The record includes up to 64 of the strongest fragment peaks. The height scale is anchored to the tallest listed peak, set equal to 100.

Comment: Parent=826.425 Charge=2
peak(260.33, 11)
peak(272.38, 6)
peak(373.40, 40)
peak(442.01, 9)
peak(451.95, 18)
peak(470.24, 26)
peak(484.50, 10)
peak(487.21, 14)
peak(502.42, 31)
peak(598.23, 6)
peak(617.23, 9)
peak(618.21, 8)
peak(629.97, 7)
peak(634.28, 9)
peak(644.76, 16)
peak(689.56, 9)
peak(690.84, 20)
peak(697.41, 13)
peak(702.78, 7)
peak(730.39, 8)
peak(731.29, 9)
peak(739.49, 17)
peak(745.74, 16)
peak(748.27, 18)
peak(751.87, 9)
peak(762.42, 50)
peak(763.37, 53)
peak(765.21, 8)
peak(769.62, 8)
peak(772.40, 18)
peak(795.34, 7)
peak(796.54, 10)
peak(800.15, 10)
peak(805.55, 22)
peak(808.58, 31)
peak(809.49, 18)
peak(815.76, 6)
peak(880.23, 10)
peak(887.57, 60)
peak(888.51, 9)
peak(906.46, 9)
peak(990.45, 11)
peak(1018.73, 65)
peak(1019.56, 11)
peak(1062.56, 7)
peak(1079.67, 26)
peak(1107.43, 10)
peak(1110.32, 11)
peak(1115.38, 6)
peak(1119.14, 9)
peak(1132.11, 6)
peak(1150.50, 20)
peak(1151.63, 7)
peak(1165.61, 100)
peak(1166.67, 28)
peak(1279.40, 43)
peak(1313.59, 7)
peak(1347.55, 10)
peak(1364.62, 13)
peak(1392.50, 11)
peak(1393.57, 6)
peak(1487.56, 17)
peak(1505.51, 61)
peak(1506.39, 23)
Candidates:
#1 SATNLFMDQAAELLK | 99%
PTMs: none | Molecular formula: C72H118N18O24S | Theoretical neutral mass: 1650.8287 Da | Matched intensity: 51% | Cleavages seen: 7 of 14 | Protein's organism: Trypanosoma brucei | Neutral mass: 1650.835 Da | Order not fixed by the main ion series: S1-L5, Q9-A10, L13-K15
Ion assignments: 373.40 is y3 +LLK; 502.42 is y4 +E; 772.40 is y7 +QAA; 887.57 is y8 +D; 1018.73 is y9 +M; 1165.61 is y10 +F; 487.21 is b5; 634.28 is b6 +F; 765.21 is b7 +M; 880.23 is b8 +D; 1079.67 is b10 +QA; 1150.50 is b11 +A; 1279.40 is b12 +E; 484.50 is y4-18; 470.24 is b5-17; 617.23 is b6-17; 748.27 is b7-17; 990.45 is b9-18; 1062.56 is b10-17; 260.33 is y2 or b3; 1392.50 is b13 or y12; 888.51 is y8 isotope; 1019.56 is y9 isotope; 1151.63 is b11 isotope; 1166.67 is y10 isotope

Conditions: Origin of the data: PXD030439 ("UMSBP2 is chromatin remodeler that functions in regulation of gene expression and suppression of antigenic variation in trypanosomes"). Derived from Trypanosoma brucei. The study examines whether the Trypanosoma brucei zinc-finger protein UMSBP2 acts as a chromatin remodeler. Proteins binding UMSBP2 were captured from cell lysate on an affinity column carrying UMSBP2, eluted with high salt, separated by SDS-PAGE, and gel bands were identified by LC-MS/MS. The peptides come from proteins digested with trypsin. Data were collected with CID fragmentation on LTQ Orbitrap. Fragment masses are of low resolution, good to about 0.5 m/z.